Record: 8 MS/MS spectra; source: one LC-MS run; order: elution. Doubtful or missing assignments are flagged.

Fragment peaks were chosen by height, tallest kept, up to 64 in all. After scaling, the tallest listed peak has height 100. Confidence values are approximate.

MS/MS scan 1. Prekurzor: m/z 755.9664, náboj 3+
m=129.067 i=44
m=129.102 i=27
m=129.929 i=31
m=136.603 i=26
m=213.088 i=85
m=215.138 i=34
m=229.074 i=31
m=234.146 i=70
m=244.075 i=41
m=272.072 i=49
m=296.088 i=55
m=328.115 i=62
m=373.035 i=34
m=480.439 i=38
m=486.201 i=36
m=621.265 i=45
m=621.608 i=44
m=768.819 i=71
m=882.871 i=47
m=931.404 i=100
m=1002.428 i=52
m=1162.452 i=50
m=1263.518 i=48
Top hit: EC(cam)DPDLC(cam)LTC(cam)GAADHW(ox)DSK (0.30) / EC(cam)DPDLC(cam)LTC(cam)GAADH(ox)WDSK (0.05)
Positional isomers that this scan does not fully resolve.
What each peak is for the leading candidate:
m=129.067 i=44 (internal GA)
m=129.102 i=27 (y1-18)
m=129.929 i=31 (?)
m=136.603 i=26 (?)
m=213.088 i=85 (internal DP)
m=215.138 i=34 (internal LT)
m=229.074 i=31 (?)
m=234.146 i=70 (y2)
m=244.075 i=41 (?)
m=272.072 i=49 (b2-18)
m=296.088 i=55 (?)
m=328.115 i=62 (internal DPD)
m=373.035 i=34 (?)
m=480.439 i=38 (?)
m=486.201 i=36 (internal PDLC(cam))
m=621.265 i=45 (y16^3+)
m=621.608 i=44 (?)
m=768.819 i=71 (y13^2+)
m=882.871 i=47 (y15^2+)
m=931.404 i=100 (y16^2+)
m=1002.428 i=52 (y9)
m=1162.452 i=50 (y10)
m=1263.518 i=48 (y11)

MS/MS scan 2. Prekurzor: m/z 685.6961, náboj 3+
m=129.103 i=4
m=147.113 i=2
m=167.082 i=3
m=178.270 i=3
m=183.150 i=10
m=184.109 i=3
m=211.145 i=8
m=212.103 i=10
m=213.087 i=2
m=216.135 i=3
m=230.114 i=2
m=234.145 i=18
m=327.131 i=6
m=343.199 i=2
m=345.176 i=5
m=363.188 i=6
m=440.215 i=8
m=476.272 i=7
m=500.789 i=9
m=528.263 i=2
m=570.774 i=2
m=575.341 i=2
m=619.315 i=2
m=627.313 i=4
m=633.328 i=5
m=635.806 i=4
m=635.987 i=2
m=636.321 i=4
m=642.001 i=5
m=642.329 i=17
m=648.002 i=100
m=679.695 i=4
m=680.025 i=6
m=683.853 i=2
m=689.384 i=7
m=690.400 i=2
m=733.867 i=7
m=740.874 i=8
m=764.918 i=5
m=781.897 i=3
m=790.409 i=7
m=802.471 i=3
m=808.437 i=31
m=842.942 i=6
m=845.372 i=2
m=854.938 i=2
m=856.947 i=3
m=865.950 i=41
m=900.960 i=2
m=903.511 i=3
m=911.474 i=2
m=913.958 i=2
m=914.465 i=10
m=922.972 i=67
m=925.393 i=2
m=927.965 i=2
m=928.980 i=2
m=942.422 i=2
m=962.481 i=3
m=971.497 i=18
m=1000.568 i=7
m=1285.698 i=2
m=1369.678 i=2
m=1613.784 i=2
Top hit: LPNN(deam)SSRPSTPTINVLESK (0.95)
Monoisotopic mass: 2054.0644 Da; Species: Homo sapiens; Residues whose order the peaks leave open: S6-R7, P8-T10
What each peak is:
m=129.103 i=4 (y1-18)
m=147.113 i=2 (y1)
m=167.082 i=3 (?)
m=178.270 i=3 (?)
m=183.150 i=10 (a2)
m=184.109 i=3 (internal PN-28)
m=211.145 i=8 (b2)
m=212.103 i=10 (internal PN)
m=213.087 i=2 (?)
m=216.135 i=3 (y2-18)
m=230.114 i=2 (?)
m=234.145 i=18 (y2)
m=327.131 i=6 (internal PNN(deam))
m=343.199 i=2 (?)
m=345.176 i=5 (y3-18)
m=363.188 i=6 (y3)
m=440.215 i=8 (b4)
m=476.272 i=7 (y4)
m=500.789 i=9 (y9^2+)
m=528.263 i=2 (b10^2+)
m=570.774 i=2 (?)
m=575.341 i=2 (y5)
m=619.315 i=2 (?)
m=627.313 i=4 (b12^2+)
m=633.328 i=5 (?)
m=635.806 i=4 (?)
m=635.987 i=2 (?)
m=636.321 i=4 (?)
m=642.001 i=5 (?)
m=642.329 i=17 (?)
m=648.002 i=100 (y18^3+)
m=679.695 i=4 (p-18^3+)
m=680.025 i=6 (p-17^3+)
m=683.853 i=2 (b13^2+)
m=689.384 i=7 (y6)
m=690.400 i=2 (?)
m=733.867 i=7 (?)
m=740.874 i=8 (b14^2+)
m=764.918 i=5 (y14^2+)
m=781.897 i=3 (b15-17^2+)
m=790.409 i=7 (b15^2+)
m=802.471 i=3 (y7)
m=808.437 i=31 (y15^2+)
m=842.942 i=6 (?)
m=845.372 i=2 (?)
m=854.938 i=2 (?)
m=856.947 i=3 (y16-18^2+)
m=865.950 i=41 (y16^2+)
m=900.960 i=2 (?)
m=903.511 i=3 (y8)
m=911.474 i=2 (b17^2+)
m=913.958 i=2 (?)
m=914.465 i=10 (y17-17^2+)
m=922.972 i=67 (y17^2+)
m=925.393 i=2 (?)
m=927.965 i=2 (?)
m=928.980 i=2 (?)
m=942.422 i=2 (?)
m=962.481 i=3 (?)
m=971.497 i=18 (y18^2+)
m=1000.568 i=7 (y9)
m=1285.698 i=2 (y12)
m=1369.678 i=2 (?)
m=1613.784 i=2 (?)

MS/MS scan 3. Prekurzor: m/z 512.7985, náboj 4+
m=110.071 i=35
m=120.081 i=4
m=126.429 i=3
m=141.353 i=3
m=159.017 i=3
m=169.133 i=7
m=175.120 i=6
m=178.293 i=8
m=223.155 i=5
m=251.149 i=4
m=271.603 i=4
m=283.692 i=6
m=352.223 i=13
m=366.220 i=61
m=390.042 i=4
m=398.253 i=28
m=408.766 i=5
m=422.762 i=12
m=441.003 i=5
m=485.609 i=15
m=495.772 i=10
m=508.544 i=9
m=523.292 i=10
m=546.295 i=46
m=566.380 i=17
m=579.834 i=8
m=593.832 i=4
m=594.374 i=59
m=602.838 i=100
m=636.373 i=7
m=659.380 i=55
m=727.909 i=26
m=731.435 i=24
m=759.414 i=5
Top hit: RIQPVHILTS(fo)VSSLRGTR (0.30)
What each peak is:
m=110.071 i=35 (imm. H)
m=120.081 i=4 (?)
m=126.429 i=3 (?)
m=141.353 i=3 (?)
m=159.017 i=3 (?)
m=169.133 i=7 (?)
m=175.120 i=6 (y1)
m=178.293 i=8 (?)
m=223.155 i=5 (internal HI-28)
m=251.149 i=4 (internal HI)
m=271.603 i=4 (?)
m=283.692 i=6 (?)
m=352.223 i=13 (?)
m=366.220 i=61 (b6^2+)
m=390.042 i=4 (?)
m=398.253 i=28 (b3)
m=408.766 i=5 (?)
m=422.762 i=12 (b7^2+)
m=441.003 i=5 (?)
m=485.609 i=15 (y13^3+)
m=495.772 i=10 (y9^2+)
m=508.544 i=9 (p-17^4+)
m=523.292 i=10 (?)
m=546.295 i=46 (y10^2+)
m=566.380 i=17 (a5)
m=579.834 i=8 (?)
m=593.832 i=4 (y11-18^2+)
m=594.374 i=59 (b5)
m=602.838 i=100 (y11^2+)
m=636.373 i=7 (?)
m=659.380 i=55 (y12^2+)
m=727.909 i=26 (y13^2+)
m=731.435 i=24 (b6)
m=759.414 i=5 (y7-17)

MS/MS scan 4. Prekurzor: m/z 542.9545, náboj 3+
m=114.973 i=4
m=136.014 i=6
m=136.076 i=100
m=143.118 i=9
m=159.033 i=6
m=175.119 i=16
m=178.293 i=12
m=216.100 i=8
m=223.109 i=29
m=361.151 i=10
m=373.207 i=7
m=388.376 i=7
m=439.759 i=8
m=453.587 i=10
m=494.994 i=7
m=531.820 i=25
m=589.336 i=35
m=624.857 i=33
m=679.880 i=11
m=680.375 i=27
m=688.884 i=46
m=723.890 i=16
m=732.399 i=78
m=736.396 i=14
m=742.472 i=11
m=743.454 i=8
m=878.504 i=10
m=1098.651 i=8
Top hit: YSQADALK(me)YVGIER (0.80) / YSQADALKYVGIE(me)R (0.05)
Positional isomers that this scan does not fully resolve.
What each peak is for the leading candidate:
m=114.973 i=4 (?)
m=136.014 i=6 (?)
m=136.076 i=100 (imm. Y)
m=143.118 i=9 (?)
m=159.033 i=6 (?)
m=175.119 i=16 (y1)
m=178.293 i=12 (?)
m=216.100 i=8 (internal SQ)
m=223.109 i=29 (a2)
m=361.151 i=10 (b3-18)
m=373.207 i=7 (?)
m=388.376 i=7 (?)
m=439.759 i=8 (y7^2+)
m=453.587 i=10 (?)
m=494.994 i=7 (?)
m=531.820 i=25 (y9^2+)
m=589.336 i=35 (y10^2+)
m=624.857 i=33 (y11^2+)
m=679.880 i=11 (y12-18^2+)
m=680.375 i=27 (y12-17^2+)
m=688.884 i=46 (y12^2+)
m=723.890 i=16 (y13-17^2+)
m=732.399 i=78 (y13^2+)
m=736.396 i=14 (y6)
m=742.472 i=11 (?)
m=743.454 i=8 (?)
m=878.504 i=10 (y7)
m=1098.651 i=8 (?)

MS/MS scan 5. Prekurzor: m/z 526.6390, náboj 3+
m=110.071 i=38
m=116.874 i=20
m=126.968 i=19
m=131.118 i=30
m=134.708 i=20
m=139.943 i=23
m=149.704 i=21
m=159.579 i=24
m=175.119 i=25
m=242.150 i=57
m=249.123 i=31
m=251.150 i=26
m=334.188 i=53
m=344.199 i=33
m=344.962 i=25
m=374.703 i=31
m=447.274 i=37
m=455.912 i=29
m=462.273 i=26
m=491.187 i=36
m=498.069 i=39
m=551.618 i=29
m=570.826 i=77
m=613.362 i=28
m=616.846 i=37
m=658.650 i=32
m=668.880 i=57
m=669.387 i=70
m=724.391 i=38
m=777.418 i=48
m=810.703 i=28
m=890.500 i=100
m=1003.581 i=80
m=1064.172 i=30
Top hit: IQPVHILTS(fo)VSSLR (0.55) / IQPVHILT(fo)SVSSLR (0.30)
Positional isomers that this scan does not fully resolve.
Species: Homo sapiens
What each peak is for the leading candidate:
m=110.071 i=38 (imm. H)
m=116.874 i=20 (?)
m=126.968 i=19 (?)
m=131.118 i=30 (?)
m=134.708 i=20 (?)
m=139.943 i=23 (?)
m=149.704 i=21 (?)
m=159.579 i=24 (?)
m=175.119 i=25 (y1)
m=242.150 i=57 (b2)
m=249.123 i=31 (?)
m=251.150 i=26 (internal HI)
m=334.188 i=53 (internal PVH)
m=344.199 i=33 (?)
m=344.962 i=25 (?)
m=374.703 i=31 (?)
m=447.274 i=37 (internal PVHI)
m=455.912 i=29 (?)
m=462.273 i=26 (y4)
m=491.187 i=36 (?)
m=498.069 i=39 (?)
m=551.618 i=29 (?)
m=570.826 i=77 (y10^2+)
m=613.362 i=28 (?)
m=616.846 i=37 (?)
m=658.650 i=32 (?)
m=668.880 i=57 (y12^2+)
m=669.387 i=70 (y12^2+ isotope)
m=724.391 i=38 (y13-17^2+)
m=777.418 i=48 (y7)
m=810.703 i=28 (?)
m=890.500 i=100 (y8)
m=1003.581 i=80 (y9)
m=1064.172 i=30 (?)

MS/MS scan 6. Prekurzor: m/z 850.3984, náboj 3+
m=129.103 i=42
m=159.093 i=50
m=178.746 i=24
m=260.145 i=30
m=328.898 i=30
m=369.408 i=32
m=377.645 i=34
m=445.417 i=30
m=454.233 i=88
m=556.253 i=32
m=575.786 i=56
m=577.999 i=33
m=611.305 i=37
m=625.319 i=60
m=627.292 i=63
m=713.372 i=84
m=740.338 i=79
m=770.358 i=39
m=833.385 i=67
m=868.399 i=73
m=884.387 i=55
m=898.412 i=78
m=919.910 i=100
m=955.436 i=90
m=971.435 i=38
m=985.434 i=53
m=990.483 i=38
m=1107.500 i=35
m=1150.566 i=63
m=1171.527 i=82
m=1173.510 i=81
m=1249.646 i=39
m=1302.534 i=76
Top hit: MKPNIEPPENVEWSGAE(me)ASM(ox)FR (0.90)
Monoisotopic mass: 2548.1726 Da; Species: Homo sapiens; Residues whose order the peaks leave open: M1-K2, P3-E6, E9-N10, G15-A16, S19-R22
What each peak is:
m=129.103 i=42 (?)
m=159.093 i=50 (imm. W)
m=178.746 i=24 (?)
m=260.145 i=30 (b2)
m=328.898 i=30 (?)
m=369.408 i=32 (?)
m=377.645 i=34 (?)
m=445.417 i=30 (?)
m=454.233 i=88 (b8^2+)
m=556.253 i=32 (y4)
m=575.786 i=56 (b10^2+)
m=577.999 i=33 (?)
m=611.305 i=37 (?)
m=625.319 i=60 (b11^2+)
m=627.292 i=63 (y5)
m=713.372 i=84 (b6)
m=740.338 i=79 (?)
m=770.358 i=39 (y6)
m=833.385 i=67 (?)
m=868.399 i=73 (?)
m=884.387 i=55 (?)
m=898.412 i=78 (y8)
m=919.910 i=100 (?)
m=955.436 i=90 (?)
m=971.435 i=38 (?)
m=985.434 i=53 (y9)
m=990.483 i=38 (?)
m=1107.500 i=35 (?)
m=1150.566 i=63 (b10)
m=1171.527 i=82 (y10)
m=1173.510 i=81 (?)
m=1249.646 i=39 (b11)
m=1302.534 i=76 (?)

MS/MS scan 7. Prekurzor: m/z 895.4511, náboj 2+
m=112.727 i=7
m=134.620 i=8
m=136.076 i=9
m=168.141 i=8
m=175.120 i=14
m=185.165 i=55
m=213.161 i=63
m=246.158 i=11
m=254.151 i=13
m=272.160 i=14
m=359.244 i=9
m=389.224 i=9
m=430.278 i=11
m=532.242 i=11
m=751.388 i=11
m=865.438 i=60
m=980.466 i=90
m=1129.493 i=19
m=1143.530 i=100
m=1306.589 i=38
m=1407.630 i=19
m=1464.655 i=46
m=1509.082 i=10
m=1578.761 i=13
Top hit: VLIGTYYDNFC(pam)AIAR (0.70)
What each peak is:
m=112.727 i=7 (?)
m=134.620 i=8 (?)
m=136.076 i=9 (imm. Y)
m=168.141 i=8 (?)
m=175.120 i=14 (y1)
m=185.165 i=55 (a2)
m=213.161 i=63 (b2)
m=246.158 i=11 (y2)
m=254.151 i=13 (internal IGT-18)
m=272.160 i=14 (internal IGT)
m=359.244 i=9 (y3)
m=389.224 i=9 (?)
m=430.278 i=11 (y4)
m=532.242 i=11 (?)
m=751.388 i=11 (y6)
m=865.438 i=60 (y7)
m=980.466 i=90 (y8)
m=1129.493 i=19 (?)
m=1143.530 i=100 (y9)
m=1306.589 i=38 (y10)
m=1407.630 i=19 (y11)
m=1464.655 i=46 (y12)
m=1509.082 i=10 (?)
m=1578.761 i=13 (?)

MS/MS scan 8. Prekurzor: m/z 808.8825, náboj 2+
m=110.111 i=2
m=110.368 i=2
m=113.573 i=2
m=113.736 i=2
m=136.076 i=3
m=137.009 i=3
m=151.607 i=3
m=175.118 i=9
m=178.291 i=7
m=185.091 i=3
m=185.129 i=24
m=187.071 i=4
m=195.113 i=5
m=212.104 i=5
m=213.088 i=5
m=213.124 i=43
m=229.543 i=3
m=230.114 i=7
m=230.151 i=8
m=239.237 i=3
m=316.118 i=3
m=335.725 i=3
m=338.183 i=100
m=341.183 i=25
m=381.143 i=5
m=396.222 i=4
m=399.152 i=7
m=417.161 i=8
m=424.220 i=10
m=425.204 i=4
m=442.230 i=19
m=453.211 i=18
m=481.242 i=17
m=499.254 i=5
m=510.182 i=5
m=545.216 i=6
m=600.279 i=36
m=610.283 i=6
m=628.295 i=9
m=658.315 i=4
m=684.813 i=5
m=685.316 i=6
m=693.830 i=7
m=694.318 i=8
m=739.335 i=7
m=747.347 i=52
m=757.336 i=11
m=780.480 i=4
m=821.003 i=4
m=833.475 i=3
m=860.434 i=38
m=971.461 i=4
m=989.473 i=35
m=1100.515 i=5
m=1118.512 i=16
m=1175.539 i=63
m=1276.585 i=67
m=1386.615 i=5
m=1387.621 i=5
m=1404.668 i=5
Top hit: (fo)-AIQTGEELFFDYR (0.85)
Monoisotopic mass: 1615.7518 Da; Species: Homo sapiens; Residues whose order the peaks leave open: A1-I2
What each peak is:
m=110.111 i=2 (?)
m=110.368 i=2 (?)
m=113.573 i=2 (?)
m=113.736 i=2 (?)
m=136.076 i=3 (imm. Y)
m=137.009 i=3 (?)
m=151.607 i=3 (?)
m=175.118 i=9 (y1)
m=178.291 i=7 (?)
m=185.091 i=3 (?)
m=185.129 i=24 (a2)
m=187.071 i=4 (internal GE)
m=195.113 i=5 (b2-18)
m=212.104 i=5 (internal QT-18)
m=213.088 i=5 (?)
m=213.124 i=43 (b2)
m=229.543 i=3 (?)
m=230.114 i=7 (internal QT)
m=230.151 i=8 (?)
m=239.237 i=3 (?)
m=316.118 i=3 (?)
m=335.725 i=3 (?)
m=338.183 i=100 (y2)
m=341.183 i=25 (b3)
m=381.143 i=5 (?)
m=396.222 i=4 (?)
m=399.152 i=7 (?)
m=417.161 i=8 (internal TGEE)
m=424.220 i=10 (b4-18)
m=425.204 i=4 (b4-17)
m=442.230 i=19 (b4)
m=453.211 i=18 (y3)
m=481.242 i=17 (b5-18)
m=499.254 i=5 (b5)
m=510.182 i=5 (?)
m=545.216 i=6 (?)
m=600.279 i=36 (y4)
m=610.283 i=6 (b6-18)
m=628.295 i=9 (b6)
m=658.315 i=4 (?)
m=684.813 i=5 (?)
m=685.316 i=6 (?)
m=693.830 i=7 (?)
m=694.318 i=8 (y11-17^2+)
m=739.335 i=7 (?)
m=747.347 i=52 (y5)
m=757.336 i=11 (b7)
m=780.480 i=4 (?)
m=821.003 i=4 (?)
m=833.475 i=3 (?)
m=860.434 i=38 (y6)
m=971.461 i=4 (y7-18)
m=989.473 i=35 (y7)
m=1100.515 i=5 (y8-18)
m=1118.512 i=16 (y8)
m=1175.539 i=63 (y9)
m=1276.585 i=67 (y10)
m=1386.615 i=5 (?)
m=1387.621 i=5 (y11-17)
m=1404.668 i=5 (?)

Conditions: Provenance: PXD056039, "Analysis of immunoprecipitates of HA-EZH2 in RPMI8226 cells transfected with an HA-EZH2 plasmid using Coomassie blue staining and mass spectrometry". Organism: Homo sapiens. The digesting enzyme was trypsin. The instrument in this experiment was LTQ Orbitrap; ions were fragmented by HCD.